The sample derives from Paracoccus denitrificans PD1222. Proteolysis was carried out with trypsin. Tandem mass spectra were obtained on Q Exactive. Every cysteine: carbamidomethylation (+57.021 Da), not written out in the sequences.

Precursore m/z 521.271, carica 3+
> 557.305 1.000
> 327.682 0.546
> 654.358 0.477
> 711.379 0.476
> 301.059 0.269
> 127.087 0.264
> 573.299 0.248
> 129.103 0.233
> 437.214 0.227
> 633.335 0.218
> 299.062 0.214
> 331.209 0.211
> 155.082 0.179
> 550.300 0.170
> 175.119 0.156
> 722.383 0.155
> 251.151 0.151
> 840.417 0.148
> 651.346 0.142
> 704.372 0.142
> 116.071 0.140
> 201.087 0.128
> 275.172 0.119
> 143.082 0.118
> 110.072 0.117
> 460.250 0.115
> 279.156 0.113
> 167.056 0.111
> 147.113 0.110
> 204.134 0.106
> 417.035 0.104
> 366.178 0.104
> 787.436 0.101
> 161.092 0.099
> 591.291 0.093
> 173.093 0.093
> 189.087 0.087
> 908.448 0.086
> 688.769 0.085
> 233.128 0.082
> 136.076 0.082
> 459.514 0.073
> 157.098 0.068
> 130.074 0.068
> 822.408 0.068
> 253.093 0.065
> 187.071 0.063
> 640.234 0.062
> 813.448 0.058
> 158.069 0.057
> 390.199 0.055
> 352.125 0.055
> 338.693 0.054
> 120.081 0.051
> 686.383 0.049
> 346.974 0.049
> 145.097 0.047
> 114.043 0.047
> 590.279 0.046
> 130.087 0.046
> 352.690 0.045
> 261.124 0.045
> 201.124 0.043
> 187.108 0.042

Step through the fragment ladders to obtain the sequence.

The precursor at m/z 521.271, charge 3+, has a neutral mass of 1560.791 Da.

y series, read from the C-terminus, beginning at water plus a proton (19.018):
y1 175.119: +156.101 = R
y ion 331.209: +156.090 = a gap consistent with R, or G + V
y ion 460.250: +129.041 = E
y ion 557.305: +97.055 = P
y ion 654.358: +97.053 = P
y ion 711.379: +57.021 = G
y ion 840.417: +129.038 = E
The gap from the last y ion to the whole peptide (MH+) is 721.38, which corresponds to a gap (residues unknown)

In the b series, reading runs from the N-terminus and begins at a proton (1.007):
b2 251.151: +250.144 = a gap consistent with H + L/I
b3 366.178: +115.027 = D
b4 437.214: +71.036 = A
b5 550.300: +113.086 = L/I
b6 651.346: +101.046 = T
b7 722.383: +71.037 = A
b ion 908.448: +186.065 = a gap consistent with W, or A + D, or E + G

These singly charged ions give only part of the sequence: [gap 250.144]DALTAEGPPE[gap 156.090]R. Read L as L or I.

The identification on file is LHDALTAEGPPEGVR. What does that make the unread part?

Gap 250.144 -> LH (250.143)
Gap 156.090 -> GV (156.090)
Its calculated mass is 1560.790 Da, and the precursor gives 1560.791.

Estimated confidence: 99%
Assigned peaks: y1 (175.119), y3 (331.209), y4 (460.250), y5 (557.305), y5(2+) (279.156), y6 (654.358), y6(2+) (327.682), y7 (711.379), y8 (840.417), b2 (251.151), b3 (366.178), b4 (437.214), b5 (550.300), b6 (651.346), b7 (722.383), b9 (908.448), y8-H2O (822.408), b6-H2O (633.335), b7-H2O (704.372), b7-H2O(2+) (352.690), internal GP-CO (127.087), internal GV-CO (129.103), internal TA-CO (145.097), internal GP (155.082), internal GV (157.098), internal TA (173.093), internal DA (187.071), internal AE (201.087), internal HD (253.093), H immonium (110.072)